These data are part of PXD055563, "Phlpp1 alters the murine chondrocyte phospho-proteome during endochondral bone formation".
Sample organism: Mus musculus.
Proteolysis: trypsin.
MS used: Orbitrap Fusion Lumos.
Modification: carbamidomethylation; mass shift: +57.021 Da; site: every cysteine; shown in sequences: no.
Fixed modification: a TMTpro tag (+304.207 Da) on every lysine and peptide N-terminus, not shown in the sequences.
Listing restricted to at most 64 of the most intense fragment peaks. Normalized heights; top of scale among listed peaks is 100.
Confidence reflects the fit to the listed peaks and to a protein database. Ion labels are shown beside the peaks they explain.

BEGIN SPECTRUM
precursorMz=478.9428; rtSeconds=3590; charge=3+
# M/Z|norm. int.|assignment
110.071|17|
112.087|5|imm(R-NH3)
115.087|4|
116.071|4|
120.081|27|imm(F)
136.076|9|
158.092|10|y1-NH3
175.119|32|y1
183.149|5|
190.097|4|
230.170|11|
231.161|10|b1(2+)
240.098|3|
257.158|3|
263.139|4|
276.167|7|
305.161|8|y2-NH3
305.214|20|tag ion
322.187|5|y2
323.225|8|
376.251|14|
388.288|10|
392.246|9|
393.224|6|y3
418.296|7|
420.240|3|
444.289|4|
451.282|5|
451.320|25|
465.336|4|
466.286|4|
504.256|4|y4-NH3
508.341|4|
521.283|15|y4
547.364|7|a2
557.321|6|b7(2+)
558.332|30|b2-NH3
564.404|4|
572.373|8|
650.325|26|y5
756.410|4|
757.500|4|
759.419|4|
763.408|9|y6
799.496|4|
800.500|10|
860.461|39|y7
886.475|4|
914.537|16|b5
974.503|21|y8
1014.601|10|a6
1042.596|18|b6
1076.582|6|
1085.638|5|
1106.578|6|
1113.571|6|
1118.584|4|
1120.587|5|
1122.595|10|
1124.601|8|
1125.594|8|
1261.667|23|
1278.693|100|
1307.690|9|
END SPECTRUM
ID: RNPLEQAFR (0.99)
Modifications: only the fixed ones; Formula: C57[13C]7H104N18[15N]2O17; Monoisotopic mass: 1433.8064 Da; Bonds covered: 8 of 8; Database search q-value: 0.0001; From protein: Fatty acyl-CoA reductase 1 (Far1, Q922J9); Protein positions: 328-336; Protein's organism: Mus musculus; Observed mass: 1433.807 Da